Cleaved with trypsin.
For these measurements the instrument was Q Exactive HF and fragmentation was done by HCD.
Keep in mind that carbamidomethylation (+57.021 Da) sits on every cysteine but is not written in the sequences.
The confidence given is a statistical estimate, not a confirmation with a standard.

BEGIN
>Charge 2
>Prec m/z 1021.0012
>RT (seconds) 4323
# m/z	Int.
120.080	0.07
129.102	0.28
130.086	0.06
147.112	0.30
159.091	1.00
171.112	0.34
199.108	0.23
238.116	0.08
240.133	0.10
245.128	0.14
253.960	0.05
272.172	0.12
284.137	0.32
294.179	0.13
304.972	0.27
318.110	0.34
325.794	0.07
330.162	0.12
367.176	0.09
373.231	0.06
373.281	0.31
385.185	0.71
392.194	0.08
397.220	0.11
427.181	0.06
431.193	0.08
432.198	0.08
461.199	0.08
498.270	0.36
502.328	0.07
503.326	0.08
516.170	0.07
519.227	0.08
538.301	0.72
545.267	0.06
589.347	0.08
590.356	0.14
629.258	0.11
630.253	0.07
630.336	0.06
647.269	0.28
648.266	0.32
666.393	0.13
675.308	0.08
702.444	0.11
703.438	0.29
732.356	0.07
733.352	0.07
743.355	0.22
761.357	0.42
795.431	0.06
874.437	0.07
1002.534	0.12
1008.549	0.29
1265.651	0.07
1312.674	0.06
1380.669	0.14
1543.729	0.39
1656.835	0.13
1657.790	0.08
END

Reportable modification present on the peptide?
No modification to report.

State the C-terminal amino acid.
It is lysine (K).

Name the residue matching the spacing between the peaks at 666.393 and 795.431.
The match is glutamate (E): gap 129.038, residue mass 129.043.

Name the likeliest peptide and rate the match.
TPWLYDQEGGVEKPFFK
Assignment confidence: 0.99

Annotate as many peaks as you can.
immonium W 159.091
y4 538.301
b3 385.185
y13 1543.729
b4 498.270
a2 171.112
int. PW 284.137
y1 147.112
y9 1008.549
y1-H2O 129.102
b2 199.108
b13-H2O^2 743.355
int. PF 245.128
y12 1380.669
y2 294.179
y5 666.393
y14 1656.835
int. PWL 397.220
b3-H2O 367.176
int. PWLYD 675.308
int. PFF 392.194
y11 1265.651
immonium F 120.080
y1-NH3 130.086
y6 795.431